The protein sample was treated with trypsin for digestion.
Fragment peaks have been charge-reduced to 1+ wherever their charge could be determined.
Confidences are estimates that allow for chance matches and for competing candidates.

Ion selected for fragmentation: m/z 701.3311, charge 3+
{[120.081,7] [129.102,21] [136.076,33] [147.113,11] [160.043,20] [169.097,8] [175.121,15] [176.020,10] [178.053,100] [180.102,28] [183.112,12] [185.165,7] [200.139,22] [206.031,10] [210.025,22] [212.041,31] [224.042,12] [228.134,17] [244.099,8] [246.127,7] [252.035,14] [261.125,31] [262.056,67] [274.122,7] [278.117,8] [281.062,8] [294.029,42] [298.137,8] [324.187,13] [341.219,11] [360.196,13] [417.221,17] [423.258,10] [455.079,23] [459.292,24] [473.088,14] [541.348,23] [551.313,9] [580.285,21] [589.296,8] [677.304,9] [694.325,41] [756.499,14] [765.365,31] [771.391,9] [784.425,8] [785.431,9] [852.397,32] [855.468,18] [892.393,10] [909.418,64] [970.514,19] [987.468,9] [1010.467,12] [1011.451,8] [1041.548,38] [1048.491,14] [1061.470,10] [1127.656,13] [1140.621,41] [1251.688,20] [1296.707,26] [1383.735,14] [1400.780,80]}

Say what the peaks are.
136.076 = immonium Y, 175.121 = y1, 200.139 = a2, 228.134 = b2, 341.219 = b3, 417.221 = y3, 423.258 = b4-NH3, 580.285 = y4, 677.304 = y5-NH3, 694.325 = y5, 765.365 = y6, 852.397 = y7, 892.393 = y8-NH3, 909.418 = y8, 987.468 = y18^2+, 1010.467 = y9

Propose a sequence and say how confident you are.
QVIVEGYTDSTGSANYNQR (confidence 99%)

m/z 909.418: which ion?
The signal at m/z 909.418 is annotated y8: the last 8 residues (GSANYNQR), charge 1+.